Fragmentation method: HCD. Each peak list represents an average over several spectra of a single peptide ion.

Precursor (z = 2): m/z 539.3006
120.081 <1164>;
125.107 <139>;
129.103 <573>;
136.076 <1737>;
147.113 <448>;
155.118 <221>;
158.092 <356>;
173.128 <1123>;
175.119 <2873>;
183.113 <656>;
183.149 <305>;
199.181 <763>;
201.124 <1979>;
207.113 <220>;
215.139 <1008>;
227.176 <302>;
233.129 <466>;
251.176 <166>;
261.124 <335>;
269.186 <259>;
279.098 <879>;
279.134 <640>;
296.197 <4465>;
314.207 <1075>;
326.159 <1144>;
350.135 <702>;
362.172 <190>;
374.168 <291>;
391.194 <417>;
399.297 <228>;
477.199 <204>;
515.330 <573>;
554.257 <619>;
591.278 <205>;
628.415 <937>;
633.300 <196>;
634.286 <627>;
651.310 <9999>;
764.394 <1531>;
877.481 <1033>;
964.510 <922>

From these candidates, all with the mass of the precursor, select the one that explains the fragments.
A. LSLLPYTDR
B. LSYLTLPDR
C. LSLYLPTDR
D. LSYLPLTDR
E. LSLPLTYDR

A, that is, LSLLPYTDR. Count of matched b and y ions: 10 for A, 4 for B, 7 for C, 5 for D and 7 for E.

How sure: 0.99
Peak assignments:
y5	651.310
b3-18	296.197
y1	175.119
b2	201.124
imm Y	136.076
y6	764.394
y5^2	326.159
a2	173.128
b3	314.207
y7	877.481
y8	964.510
int LL-28	199.181
b2-18	183.113
y5-17	634.286
y4	554.257
int PY-28	233.129
y3	391.194
y1-17	158.092
int PY	261.124
int LL	227.176
y3-17	374.168
int PYTD	477.199
y5-18	633.300
int PYT	362.172